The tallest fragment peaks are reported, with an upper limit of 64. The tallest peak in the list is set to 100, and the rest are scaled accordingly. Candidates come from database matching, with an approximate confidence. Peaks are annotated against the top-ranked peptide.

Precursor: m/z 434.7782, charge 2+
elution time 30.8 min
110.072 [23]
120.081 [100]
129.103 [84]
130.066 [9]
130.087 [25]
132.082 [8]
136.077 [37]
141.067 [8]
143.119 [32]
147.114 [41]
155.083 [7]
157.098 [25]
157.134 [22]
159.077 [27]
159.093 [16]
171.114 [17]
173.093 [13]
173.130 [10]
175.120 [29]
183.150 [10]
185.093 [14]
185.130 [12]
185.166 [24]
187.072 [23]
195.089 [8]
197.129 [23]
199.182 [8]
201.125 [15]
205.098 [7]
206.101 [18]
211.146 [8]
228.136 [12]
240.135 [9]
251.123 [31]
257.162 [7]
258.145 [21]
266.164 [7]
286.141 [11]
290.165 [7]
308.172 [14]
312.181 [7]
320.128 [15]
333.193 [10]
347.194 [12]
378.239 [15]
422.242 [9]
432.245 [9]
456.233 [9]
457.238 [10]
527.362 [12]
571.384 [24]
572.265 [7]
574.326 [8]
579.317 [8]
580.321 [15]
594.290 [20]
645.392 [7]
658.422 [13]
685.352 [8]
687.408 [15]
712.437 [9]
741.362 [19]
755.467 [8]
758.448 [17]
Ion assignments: [(147.114, "y1"), (571.384, "y5"), (658.422, "y6"), (755.467, "y7"), (378.239, "y7++"), (211.146, "b2"), (129.103, "y1-H2O"), (130.087, "y1-NH3"), (183.150, "a2")]
Proposed peptides: {"IPSPILTK": "highly likely, 90%"}
Modified residues: none; Molecular formula: C41H73N9O11; Mass error: -1.3 ppm; Share of listed intensity explained: 21%; Residues the ladder does not order: P4-T7

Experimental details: The digest was prepared with trypsin. These are HCD spectra.